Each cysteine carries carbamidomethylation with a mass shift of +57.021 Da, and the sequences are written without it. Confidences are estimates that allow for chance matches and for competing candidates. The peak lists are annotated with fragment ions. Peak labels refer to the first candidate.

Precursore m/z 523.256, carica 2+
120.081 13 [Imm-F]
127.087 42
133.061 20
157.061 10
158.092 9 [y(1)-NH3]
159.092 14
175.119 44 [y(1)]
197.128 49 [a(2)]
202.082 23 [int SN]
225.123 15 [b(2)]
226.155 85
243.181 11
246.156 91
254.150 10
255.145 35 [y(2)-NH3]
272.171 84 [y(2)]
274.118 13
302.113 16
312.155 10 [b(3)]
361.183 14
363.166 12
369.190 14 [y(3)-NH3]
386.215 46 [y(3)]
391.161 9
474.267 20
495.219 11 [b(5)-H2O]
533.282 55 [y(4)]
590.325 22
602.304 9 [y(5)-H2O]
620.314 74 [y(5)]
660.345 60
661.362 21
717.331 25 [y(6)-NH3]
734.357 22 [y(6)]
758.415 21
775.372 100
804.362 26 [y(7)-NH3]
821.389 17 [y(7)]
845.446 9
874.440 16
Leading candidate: [-17.0265]-QLSNSFNPR (prob. 99%)
PTMs: cyclisation to pyroglutamate on the N-terminus
Calculated mass: 1044.4989 Da
Matched intensity: 48%
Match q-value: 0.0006
Protein: Tyrosinase copper-binding domain-containing protein (O3P69_004987, A0AAW0UCQ1)
Protein positions: 48-56
Order not shown by the fragments: Q1-L2
Another precursor seems to contribute: LSSPATLNSR (2+), giving 590.325: y(5), 661.362: y(6), 758.415: y(7), 845.446: y(8)

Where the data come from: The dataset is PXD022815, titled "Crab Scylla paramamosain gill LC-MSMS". Derived from Scylla paramamosain. Proteolysis was carried out with trypsin. The peptide ions were fragmented by HCD; the mass spectrometer was Orbitrap Fusion Lumos.